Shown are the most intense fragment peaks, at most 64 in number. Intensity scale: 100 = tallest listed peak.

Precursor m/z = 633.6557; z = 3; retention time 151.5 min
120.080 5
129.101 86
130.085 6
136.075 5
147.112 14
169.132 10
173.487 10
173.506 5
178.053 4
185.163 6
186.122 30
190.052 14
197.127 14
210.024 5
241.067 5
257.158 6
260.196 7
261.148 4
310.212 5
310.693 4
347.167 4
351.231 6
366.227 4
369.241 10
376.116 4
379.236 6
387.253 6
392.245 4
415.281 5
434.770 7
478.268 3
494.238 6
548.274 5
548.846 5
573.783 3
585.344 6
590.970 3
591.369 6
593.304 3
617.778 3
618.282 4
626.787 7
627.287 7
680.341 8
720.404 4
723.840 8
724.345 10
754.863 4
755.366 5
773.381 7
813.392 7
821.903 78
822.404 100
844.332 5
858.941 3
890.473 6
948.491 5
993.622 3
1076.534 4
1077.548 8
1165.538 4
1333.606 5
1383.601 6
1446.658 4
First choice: AGKPVIC(+57.02)ATQMLESMIK + a sodium ion in place of a proton (+21.982 Da) (site open) [0.90]
Source protein: Pyruvate kinase PKM (Pkm, P52480) | Protein positions: 320-336 | Neutral mass: 1897.945 Da
Marked peaks:
120.080 5 b3-H2O++
129.101 86 y1-H2O
130.085 6 y1-NH3
136.075 5 unassigned
147.112 14 y1
169.132 10 unassigned
173.487 10 unassigned
173.506 5 unassigned
178.053 4 unassigned
185.163 6 unassigned
186.122 30 unassigned
190.052 14 unassigned
197.127 14 unassigned
210.024 5 unassigned
241.067 5 unassigned
257.158 6 b3
260.196 7 y2
261.148 4 unassigned
310.212 5 internal PVI
310.693 4 unassigned
347.167 4 unassigned
351.231 6 unassigned
366.227 4 unassigned
369.241 10 unassigned
376.116 4 unassigned
379.236 6 unassigned
387.253 6 unassigned
392.245 4 unassigned
415.281 5 unassigned
434.770 7 unassigned
478.268 3 y4
494.238 6 unassigned
548.274 5 unassigned
548.846 5 unassigned
573.783 3 unassigned
585.344 6 unassigned
590.970 3 y15+++
591.369 6 unassigned
593.304 3 unassigned
617.778 3 unassigned
618.282 4 unassigned
626.787 7 unassigned
627.287 7 unassigned
680.341 8 unassigned
720.404 4 unassigned
723.840 8 y12++
724.345 10 y12++ iso1
754.863 4 b14++
755.366 5 b14++ iso1
773.381 7 y13++
813.392 7 y14-NH3++
821.903 78 y14++
822.404 100 y14++ iso1
844.332 5 unassigned
858.941 3 unassigned
890.473 6 unassigned
948.491 5 unassigned
993.622 3 unassigned
1076.534 4 unassigned
1077.548 8 unassigned
1165.538 4 unassigned
1333.606 5 y11
1383.601 6 unassigned
1446.658 4 y12

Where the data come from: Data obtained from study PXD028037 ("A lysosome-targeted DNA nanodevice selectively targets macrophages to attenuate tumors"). The sample was obtained from Mus musculus. Protein digestion was performed with trypsin. Fragment spectra were generated by HCD and measured on Orbitrap Fusion Lumos.